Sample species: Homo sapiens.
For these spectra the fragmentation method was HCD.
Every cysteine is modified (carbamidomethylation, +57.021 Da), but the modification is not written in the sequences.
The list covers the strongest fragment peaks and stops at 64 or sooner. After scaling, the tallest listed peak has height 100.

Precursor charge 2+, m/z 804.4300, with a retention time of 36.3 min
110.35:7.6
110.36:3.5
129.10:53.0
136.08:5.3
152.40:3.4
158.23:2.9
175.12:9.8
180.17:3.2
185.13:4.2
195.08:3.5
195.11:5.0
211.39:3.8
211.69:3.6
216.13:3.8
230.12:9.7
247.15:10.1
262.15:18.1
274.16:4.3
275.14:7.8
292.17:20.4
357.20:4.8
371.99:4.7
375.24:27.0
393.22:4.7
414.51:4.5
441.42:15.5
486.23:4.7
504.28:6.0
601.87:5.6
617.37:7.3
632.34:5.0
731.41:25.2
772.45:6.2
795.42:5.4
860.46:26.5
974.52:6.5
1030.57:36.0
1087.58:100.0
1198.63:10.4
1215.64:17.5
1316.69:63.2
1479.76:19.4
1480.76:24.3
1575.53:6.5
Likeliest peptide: KYTQGGLENLELSR (prob. 99%)
Mods: none | Calculated mass: 1606.8315 Da | Error: +8.7 ppm | Source protein: ER membrane protein complex subunit 2 (EMC2, Q15006) | Protein positions: 199-212 | Residues the ladder does not order: G6-L7
Labelled peaks:
110.35:7.6 <unknown>
110.36:3.5 <unknown>
129.10:53.0 <unknown>
136.08:5.3 <immonium Y>
152.40:3.4 <unknown>
158.23:2.9 <unknown>
175.12:9.8 <y1>
180.17:3.2 <unknown>
185.13:4.2 <unknown>
195.08:3.5 <unknown>
195.11:5.0 <unknown>
211.39:3.8 <unknown>
211.69:3.6 <unknown>
216.13:3.8 <unknown>
230.12:9.7 <int. TQ>
247.15:10.1 <unknown>
262.15:18.1 <y2>
274.16:4.3 <b2-H2O>
275.14:7.8 <b2-NH3>
292.17:20.4 <b2>
357.20:4.8 <unknown>
371.99:4.7 <unknown>
375.24:27.0 <y3>
393.22:4.7 <b3>
414.51:4.5 <unknown>
441.42:15.5 <unknown>
486.23:4.7 <unknown>
504.28:6.0 <y4>
601.87:5.6 <unknown>
617.37:7.3 <y5>
632.34:5.0 <unknown>
731.41:25.2 <y6>
772.45:6.2 <unknown>
795.42:5.4 <precursor-H2O^2>
860.46:26.5 <y7>
974.52:6.5 <unknown>
1030.57:36.0 <y9>
1087.58:100.0 <y10>
1198.63:10.4 <y11-NH3>
1215.64:17.5 <y11>
1316.69:63.2 <y12>
1479.76:19.4 <y13>
1480.76:24.3 <y13 13C>
1575.53:6.5 <unknown>